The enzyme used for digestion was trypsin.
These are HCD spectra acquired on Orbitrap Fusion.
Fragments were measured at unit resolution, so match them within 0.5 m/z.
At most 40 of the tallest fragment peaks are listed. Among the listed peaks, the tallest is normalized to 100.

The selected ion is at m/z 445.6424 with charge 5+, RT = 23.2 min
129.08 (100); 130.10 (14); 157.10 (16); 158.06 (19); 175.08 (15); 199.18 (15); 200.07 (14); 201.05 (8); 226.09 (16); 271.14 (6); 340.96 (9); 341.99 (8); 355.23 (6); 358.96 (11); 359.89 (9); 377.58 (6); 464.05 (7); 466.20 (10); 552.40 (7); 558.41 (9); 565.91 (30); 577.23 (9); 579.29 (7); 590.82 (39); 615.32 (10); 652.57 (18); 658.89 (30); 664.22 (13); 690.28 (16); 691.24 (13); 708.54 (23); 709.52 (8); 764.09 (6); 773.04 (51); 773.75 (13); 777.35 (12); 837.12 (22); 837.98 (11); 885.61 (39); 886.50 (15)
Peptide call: IGVNAPKEVSVHREEIYQR
Conf.: very high
Mods: none
Chemical formula: C97H158N30O30
Precursor mass error: -0.2 ppm
Explained intensity: 52%
Backbone bonds with an ion: 9 of 18
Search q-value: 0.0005
Neutral mass: 2223.176 Da
Fragment assignments: {"773.04": "y_12++", "590.82": "y_14+++", "885.61": "y_14++", "658.89": "y_10++", "565.91": "y_8++", "708.54": "y_11++ or y_5", "837.12": "y_13++", "158.06": "y_1-NH3", "157.10": "y_1-H2O", "690.28": "y_5-H2O", "175.08": "y_1", "615.32": "y_9++", "466.20": "y_3", "558.41": "y_13+++", "340.96": "b_7++", "552.40": "b_6", "579.29": "y_4", "764.09": "y_12-H2O++"}